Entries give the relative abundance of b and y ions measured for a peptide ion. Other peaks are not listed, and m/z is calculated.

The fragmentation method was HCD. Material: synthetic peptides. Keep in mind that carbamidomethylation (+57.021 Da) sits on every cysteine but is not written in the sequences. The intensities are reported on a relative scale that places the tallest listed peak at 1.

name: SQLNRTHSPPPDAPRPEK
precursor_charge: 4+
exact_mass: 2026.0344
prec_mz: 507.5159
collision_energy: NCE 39
mz_array: [147.113,187.108,216.098,313.685,336.182,349.203,373.208,419.220,455.243,462.736,503.769,511.262,529.309,552.296,559.789,599.326,626.362,665.829,697.399,700.374,812.426,837.433,909.479,924.465,1006.532,1103.584]
intensity_array: [0.264,0.051,0.425,0.126,0.049,0.252,0.112,0.123,0.385,0.211,1.000,0.245,0.049,0.324,0.038,0.148,0.496,0.038,0.526,0.153,0.244,0.084,0.875,0.188,0.467,0.069]
label: ["y1","y3 2+","b2","y5 2+","y9 3+","y6 2+","y3","b7 2+","y8 2+","b8 2+","y9 2+","b9 2+","y4","y10 2+","b10 2+","b5","y5","b12 2+","y6","b6","y7","b7","y8","b8","y9","y10"]

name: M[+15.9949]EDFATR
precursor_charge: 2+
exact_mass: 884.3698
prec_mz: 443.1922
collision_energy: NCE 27
mz_array: [175.119,247.640,276.167,277.085,305.153,347.204,392.112,494.272,539.181,609.299,711.265,738.342]
intensity_array: [0.170,0.013,0.362,0.216,0.009,0.446,0.156,0.606,0.027,1.000,0.007,0.310]
label: ["y1","y4 2+","y2","b2","y5 2+","y3","b3","y4","b4","y5","b6","y6"]

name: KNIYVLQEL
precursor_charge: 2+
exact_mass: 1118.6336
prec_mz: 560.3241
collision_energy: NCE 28
mz_array: [132.102,261.145,309.684,356.229,366.226,389.203,430.255,494.777,502.287,519.293,618.361,731.445,859.504,988.546]
intensity_array: [0.479,0.218,0.022,0.148,0.095,0.159,0.047,0.055,0.128,0.176,1.000,0.750,0.619,0.367]
label: ["y1","y2","b5 2+","b3","b6 2+","y3","b7 2+","b8 2+","y4","b4","b5","b6","b7","b8"]

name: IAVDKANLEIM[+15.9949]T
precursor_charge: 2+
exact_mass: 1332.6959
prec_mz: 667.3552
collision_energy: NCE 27
mz_array: [120.066,185.128,267.101,284.197,380.185,399.224,413.245,477.766,509.228,527.319,534.308,575.295,598.356,607.826,622.312,712.399,736.355,807.392,825.483,935.487,954.525,1050.514,1067.609,1149.582,1214.645,1220.619]
intensity_array: [0.033,0.487,1.000,0.064,0.358,0.066,0.024,0.288,0.062,0.072,0.211,0.031,0.140,0.147,0.057,0.180,0.021,0.023,0.327,0.057,0.947,0.267,0.803,0.336,0.020,0.119]
label: ["y1","b2","y2","b3","y3","b4","b8 2+","b9 2+","y4","b5","b10 2+","y10 2+","b6","b11 2+","y5","b7","y6","y7","b8","y8","b9","y9","b10","y10","b11","y11"]

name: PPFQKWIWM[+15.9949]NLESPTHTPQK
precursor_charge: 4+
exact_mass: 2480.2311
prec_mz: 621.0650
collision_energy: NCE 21
mz_array: [147.113,305.669,372.224,404.719,448.235,449.253,473.272,512.757,610.331,626.320,670.329,672.832,704.012,711.378,729.374,779.049,793.895,795.400,808.431,837.411]
intensity_array: [0.217,0.207,0.156,0.446,1.000,0.268,0.154,0.180,0.427,0.155,0.199,0.228,0.290,0.183,0.227,0.308,0.749,0.453,0.198,0.333]
label: ["y1","y5 2+","y3","y7 2+","y8 2+","b7 2+","y4","y9 2+","y5","y11 2+","b16 3+","b10 2+","b17 3+","y6","b11 2+","b19 3+","b12 2+","y19 3+","y7","b13 2+"]

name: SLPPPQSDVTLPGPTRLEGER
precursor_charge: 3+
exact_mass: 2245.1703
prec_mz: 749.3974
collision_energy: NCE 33
mz_array: [175.119,201.123,361.183,556.296,663.362,712.896,770.410,813.926,877.955,926.482,975.008,1023.534]
intensity_array: [0.237,0.131,0.064,0.119,0.086,0.205,0.102,0.257,0.108,1.000,0.621,0.360]
label: ["y1","b2","y3","y10 2+","y12 2+","y13 2+","y14 2+","y15 2+","y16 2+","y17 2+","y18 2+","y19 2+"]

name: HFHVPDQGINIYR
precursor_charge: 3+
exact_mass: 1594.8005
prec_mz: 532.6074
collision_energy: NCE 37
mz_array: [175.119,211.600,285.135,309.661,338.182,367.174,422.194,431.204,451.266,459.714,521.262,538.280,565.309,618.315,678.393,733.342,735.415,863.473,918.422,978.500,1075.553]
intensity_array: [0.398,0.069,0.593,0.052,0.267,0.206,0.536,0.087,0.206,0.140,0.588,0.065,1.000,0.031,0.167,0.151,0.745,0.458,0.111,0.370,0.161]
label: ["y1","b3 2+","b2","b5 2+","y2","b6 2+","b3","b7 2+","y3","b8 2+","b4","y9 2+","y4","b5","y5","b6","y6","y7","b8","y8","y9"]

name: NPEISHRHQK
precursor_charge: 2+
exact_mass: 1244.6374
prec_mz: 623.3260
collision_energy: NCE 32
mz_array: [147.113,212.103,275.171,341.146,412.230,517.778,541.262,550.273,566.305,568.331,705.390,792.422,834.422,905.506,971.481,1034.549]
intensity_array: [0.772,0.389,0.139,0.489,0.163,0.273,0.126,0.264,1.000,0.177,0.360,0.797,0.241,0.602,0.294,0.200]
label: ["y1","b2","y2","b3","y3","y8 2+","b5","b9 2+","y9 2+","y4","y5","y6","b7","y7","b8","y8"]

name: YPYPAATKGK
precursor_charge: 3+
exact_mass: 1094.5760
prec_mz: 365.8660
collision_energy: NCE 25
mz_array: [147.113,166.618,204.134,217.142,252.661,261.123,288.179,332.229,336.706,418.237,424.187,433.277,446.732,466.764,504.314,521.239,575.351,592.277,663.314,672.404,835.467]
intensity_array: [0.015,0.004,0.060,0.026,0.021,0.496,0.008,0.069,0.807,0.281,0.069,0.137,0.006,0.212,0.180,0.055,0.179,0.063,0.008,1.000,0.046]
label: ["y1","y3 2+","y2","y4 2+","y5 2+","b2","y6 2+","y3","y7 2+","y8 2+","b3","y4","b8 2+","y9 2+","y5","b4","y6","b5","b6","y7","y8"]

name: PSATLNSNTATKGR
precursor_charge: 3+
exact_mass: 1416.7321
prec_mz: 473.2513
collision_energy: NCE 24
mz_array: [175.119,185.092,231.145,232.140,256.129,266.664,317.188,357.177,360.235,374.209,417.725,461.283,470.261,474.746,531.289,532.320,581.812,584.304,617.331,633.368,660.847,671.336,747.411,785.379,834.443,886.427,948.486,1061.570]
intensity_array: [0.007,0.189,0.010,0.047,0.049,0.023,0.040,0.062,0.038,0.030,0.053,0.142,0.044,0.155,0.206,0.158,0.326,0.041,0.701,0.108,1.000,0.025,0.042,0.021,0.047,0.009,0.071,0.009]
label: ["y1","b2","y4 2+","y2","b3","y5 2+","y6 2+","b4","y3","y7 2+","y8 2+","y4","b5","y9 2+","y10 2+","y5","y11 2+","b6","y12 2+","y6","y13 2+","b7","y7","b8","y8","b9","y9","y10"]

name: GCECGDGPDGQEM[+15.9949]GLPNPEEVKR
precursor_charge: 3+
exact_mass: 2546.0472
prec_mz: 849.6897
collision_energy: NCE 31
mz_array: [175.119,218.059,303.214,347.102,379.214,402.282,436.235,484.762,507.133,531.325,679.181,736.203,757.420,800.393,871.463,906.433,934.944,968.516,992.457,1020.968,1100.984,1138.621,1165.505,1285.657,1414.699]
intensity_array: [0.123,0.234,0.048,0.097,0.166,0.061,0.046,0.295,0.045,0.051,0.050,0.028,0.410,0.105,0.081,0.101,0.268,1.000,0.052,0.150,0.082,0.107,0.079,0.043,0.030]
label: ["y1","b2","y2","b3","y6 2+","y3","y7 2+","y8 2+","b4","y4","b6","b7","y6","y14 2+","y7","y16 2+","y17 2+","y8","y18 2+","y19 2+","y20 2+","y10","y21 2+","y11","y12"]

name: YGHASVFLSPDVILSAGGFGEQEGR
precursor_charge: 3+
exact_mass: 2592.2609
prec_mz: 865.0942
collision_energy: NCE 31
mz_array: [175.119,232.140,358.151,361.183,381.682,411.691,429.188,438.224,468.712,481.740,489.242,504.231,516.220,530.267,547.747,587.780,604.289,615.289,618.284,637.314,675.306,693.856,750.398,762.357,793.914,816.405,822.374,829.433,875.441,879.396,936.417,962.473,988.499,1007.454,1094.486,1174.553,1207.570,1273.621,1320.654,1386.705,1499.789,1631.802]
intensity_array: [0.044,0.165,0.057,0.066,0.007,0.012,0.057,0.008,0.009,0.051,0.120,0.012,0.047,0.008,0.008,0.192,0.010,0.132,0.075,0.206,0.355,0.061,0.011,0.142,0.009,0.009,0.172,0.006,0.260,0.368,1.000,0.394,0.009,0.373,0.682,0.183,0.257,0.224,0.064,0.092,0.014,0.008]
label: ["y1","y2","b3","y3","b7 2+","y7 2+","b4","b8 2+","y9 2+","b9 2+","y4","y10 2+","b5","b10 2+","y11 2+","b11 2+","y12 2+","b6","y5","b12 2+","y6","b13 2+","b14 2+","b7","b15 2+","y16 2+","y7","b16 2+","b8","y8","y9","b9","b20 2+","y10","y11","b11","y12","b12","y13","b13","b14","y16"]

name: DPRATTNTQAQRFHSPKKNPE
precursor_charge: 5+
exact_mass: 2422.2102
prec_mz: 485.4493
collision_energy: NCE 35
mz_array: [148.060,213.087,220.616,244.129,245.113,271.140,308.177,321.664,356.703,359.156,369.188,378.685,400.219,413.891,429.209,440.225,456.577,468.749,480.257,487.251,522.943,541.273,542.269,542.283,556.625,571.280,594.640,615.346,620.333,628.322,642.321,684.363,712.399,719.881,756.363,783.910,799.431,834.434]
intensity_array: [0.121,0.036,0.028,0.008,1.000,0.106,0.027,0.030,0.230,0.086,0.107,0.017,0.198,0.009,0.034,0.148,0.034,0.023,0.226,0.080,0.188,0.165,0.077,0.077,0.384,0.013,0.301,0.034,0.030,0.110,0.073,0.053,0.220,0.146,0.027,0.055,0.042,0.027]
label: ["y1","b2","b4 2+","y4 2+","y2","b5 2+","y5 2+","b6 2+","y6 2+","y3","b3","b7 2+","y7 2+","y10 3+","b8 2+","b4","y11 3+","y8 2+","y12 3+","y4","y13 3+","b5","b14 3+","y9 2+","y14 3+","b15 3+","y15 3+","y5","y10 2+","y16 3+","b6","y11 2+","y6","y12 2+","b7","y13 2+","y7","y14 2+"]